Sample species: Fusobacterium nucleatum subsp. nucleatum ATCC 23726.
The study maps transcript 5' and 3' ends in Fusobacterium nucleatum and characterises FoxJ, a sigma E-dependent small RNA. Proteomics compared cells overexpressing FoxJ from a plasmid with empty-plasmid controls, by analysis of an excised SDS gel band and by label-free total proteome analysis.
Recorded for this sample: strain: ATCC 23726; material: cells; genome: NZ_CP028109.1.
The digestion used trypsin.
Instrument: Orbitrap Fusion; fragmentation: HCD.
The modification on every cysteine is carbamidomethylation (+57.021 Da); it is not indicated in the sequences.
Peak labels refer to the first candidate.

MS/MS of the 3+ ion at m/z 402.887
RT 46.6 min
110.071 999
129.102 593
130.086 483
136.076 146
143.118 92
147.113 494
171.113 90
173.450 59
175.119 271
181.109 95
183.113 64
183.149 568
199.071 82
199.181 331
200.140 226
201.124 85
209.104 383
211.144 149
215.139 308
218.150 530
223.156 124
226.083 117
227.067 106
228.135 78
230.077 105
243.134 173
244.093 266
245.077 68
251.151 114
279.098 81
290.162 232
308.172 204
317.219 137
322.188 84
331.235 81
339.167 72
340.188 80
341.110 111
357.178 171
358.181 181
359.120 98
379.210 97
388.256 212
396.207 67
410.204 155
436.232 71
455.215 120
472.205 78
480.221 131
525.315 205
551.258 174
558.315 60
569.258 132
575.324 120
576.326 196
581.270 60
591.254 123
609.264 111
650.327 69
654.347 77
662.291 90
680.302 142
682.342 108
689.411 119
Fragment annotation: {"147.11": "y1", "218.15": "y2", "317.22": "y3", "388.26": "y4", "525.32": "y5", "211.14": "b2", "340.19": "b3", "455.22": "b4", "569.26": "b5", "682.34": "b6", "410.20": "b7²⁺", "129.10": "y1-H2O", "130.09": "y1-NH3", "200.14": "y2-H2O", "201.12": "y2-NH3", "183.15": "a2", "654.35": "a6", "308.17": "internal HAV", "322.19": "internal IHA", "341.11": "internal EDN-H2O", "359.12": "internal EDN", "379.21": "internal HAVA", "436.23": "internal NIHA", "472.21": "internal LEDN", "480.22": "internal DNIH", "110.07": "imm. H"}
Best match: PLEDNIHAVAK [0.99]
PTMs: none; Backbone bonds with an ion: 9 of 10; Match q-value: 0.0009; Observed mass: 1205.639 Da; Order taken from the database: P1-L2